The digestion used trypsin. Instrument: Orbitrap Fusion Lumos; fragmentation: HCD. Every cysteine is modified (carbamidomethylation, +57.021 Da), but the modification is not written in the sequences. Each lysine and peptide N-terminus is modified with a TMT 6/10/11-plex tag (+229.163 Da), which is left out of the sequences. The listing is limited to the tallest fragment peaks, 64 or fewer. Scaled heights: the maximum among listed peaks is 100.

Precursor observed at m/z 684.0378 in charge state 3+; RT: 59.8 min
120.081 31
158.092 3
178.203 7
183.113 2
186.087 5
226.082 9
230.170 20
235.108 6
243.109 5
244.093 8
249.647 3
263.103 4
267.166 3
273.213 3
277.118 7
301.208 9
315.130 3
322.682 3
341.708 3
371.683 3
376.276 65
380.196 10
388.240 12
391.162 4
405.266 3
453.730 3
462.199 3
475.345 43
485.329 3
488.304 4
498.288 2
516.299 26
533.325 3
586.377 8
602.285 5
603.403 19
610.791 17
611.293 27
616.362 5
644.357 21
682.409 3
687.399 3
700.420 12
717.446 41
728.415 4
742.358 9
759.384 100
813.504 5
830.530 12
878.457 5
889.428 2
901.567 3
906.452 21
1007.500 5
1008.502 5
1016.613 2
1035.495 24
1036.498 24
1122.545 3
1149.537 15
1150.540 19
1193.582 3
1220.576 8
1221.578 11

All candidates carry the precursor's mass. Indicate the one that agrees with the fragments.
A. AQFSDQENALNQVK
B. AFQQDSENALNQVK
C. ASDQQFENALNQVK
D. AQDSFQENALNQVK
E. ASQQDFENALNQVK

E, ASQQDFENALNQVK.

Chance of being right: 99%
Marked peaks: 376.276 -> y1, 475.345 -> y2, 603.403 -> y3, 717.446 -> y4, 830.530 -> y5, 901.567 -> y6, 301.208 -> b1, 388.240 -> b2, 516.299 -> b3, 644.357 -> b4, 759.384 -> b5, 906.452 -> b6, 1035.495 -> b7, 1149.537 -> b8, 1220.576 -> b9, 586.377 -> y3-NH3, 700.420 -> y4-NH3, 813.504 -> y5-NH3, 498.288 -> b3-H2O, 742.358 -> b5-NH3, 889.428 -> b6-NH3, 273.213 -> a1, 488.304 -> a3, 616.362 -> a4, 878.457 -> a6, 1007.500 -> a7, 158.092 -> int. NA-CO, 186.087 -> int. NA, 235.108 -> int. DF-CO, 243.109 -> int. NQ, 244.093 -> int. QD, 263.103 -> int. DF, 277.118 -> int. FE, 315.130 -> int. ENA, 391.162 -> int. QDF, 462.199 -> int. FENA, 120.081 -> imm. F, 230.170 -> whole tag, 1008.502 -> a7 13C, 1036.498 -> b7 13C, 1150.540 -> b8 13C, 1221.578 -> b9 13C